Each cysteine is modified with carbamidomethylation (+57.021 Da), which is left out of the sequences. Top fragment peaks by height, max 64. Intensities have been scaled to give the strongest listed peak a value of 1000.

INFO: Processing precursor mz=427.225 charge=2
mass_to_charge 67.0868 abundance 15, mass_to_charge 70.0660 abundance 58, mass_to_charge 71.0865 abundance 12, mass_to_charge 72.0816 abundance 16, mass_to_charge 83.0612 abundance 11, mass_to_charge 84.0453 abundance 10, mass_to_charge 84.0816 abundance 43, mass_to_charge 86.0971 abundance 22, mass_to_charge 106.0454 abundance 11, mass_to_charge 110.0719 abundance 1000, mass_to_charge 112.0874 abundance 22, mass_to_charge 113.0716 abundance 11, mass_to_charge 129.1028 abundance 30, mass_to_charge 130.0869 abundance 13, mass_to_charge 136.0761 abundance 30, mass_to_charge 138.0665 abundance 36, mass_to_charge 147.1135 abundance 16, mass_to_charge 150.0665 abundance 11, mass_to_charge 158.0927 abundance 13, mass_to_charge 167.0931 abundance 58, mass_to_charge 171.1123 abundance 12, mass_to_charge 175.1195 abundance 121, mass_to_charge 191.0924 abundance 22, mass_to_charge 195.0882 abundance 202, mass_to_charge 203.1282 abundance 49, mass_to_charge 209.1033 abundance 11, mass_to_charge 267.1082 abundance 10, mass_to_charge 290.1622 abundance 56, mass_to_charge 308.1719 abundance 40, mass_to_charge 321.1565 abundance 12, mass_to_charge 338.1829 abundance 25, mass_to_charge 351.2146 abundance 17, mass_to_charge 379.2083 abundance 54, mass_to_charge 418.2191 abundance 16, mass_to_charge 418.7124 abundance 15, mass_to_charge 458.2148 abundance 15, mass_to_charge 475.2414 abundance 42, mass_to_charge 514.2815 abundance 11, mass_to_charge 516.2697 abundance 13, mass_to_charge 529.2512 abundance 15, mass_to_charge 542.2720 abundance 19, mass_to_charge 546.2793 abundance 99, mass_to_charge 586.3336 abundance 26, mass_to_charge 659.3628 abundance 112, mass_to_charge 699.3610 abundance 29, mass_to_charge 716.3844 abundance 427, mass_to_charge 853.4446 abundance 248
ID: HGLAHYR - secure, 99%
Elemental formula: C38H56N14O9
Intensity explained: 86%
Cleavages seen: 6 of 6
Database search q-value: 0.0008
Taxon: Streptomyces rimosus
Neutral mass: 852.435 Da
Order not fixed by the main ion series: none
Peak labels:
imm(L/I) 86.0971
imm(H) 110.0719
imm(R-17) 112.0874
imm(Y) 136.0761
y1-17 158.0927
a2 167.0931
internal GL 171.1123
y1 175.1195
b2 195.0882
internal AH 209.1033
b3-18 290.1622
b3 308.1719
y2-17 321.1565
y2 338.1829
a4 351.2146
b4 379.2083
precursor-18^2+ 418.2191
precursor-17^2+ 418.7124
y3-17 458.2148
y3 475.2414
b5 516.2697
y4-17 529.2512
y4 546.2793
y5 659.3628
y6-17 699.3610
y6 716.3844
precursor 853.4446

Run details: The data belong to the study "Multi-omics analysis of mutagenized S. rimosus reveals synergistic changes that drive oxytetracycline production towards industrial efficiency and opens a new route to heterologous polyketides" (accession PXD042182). The biological source of the sample is Streptomyces rimosus subsp. rimosus. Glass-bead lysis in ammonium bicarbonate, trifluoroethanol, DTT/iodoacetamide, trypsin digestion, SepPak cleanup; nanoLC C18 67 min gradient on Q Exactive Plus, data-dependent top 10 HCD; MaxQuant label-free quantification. Sample conditions: material: cells. The digesting enzyme was trypsin. Fragment peaks have been charge-reduced to 1+ wherever their charge could be determined.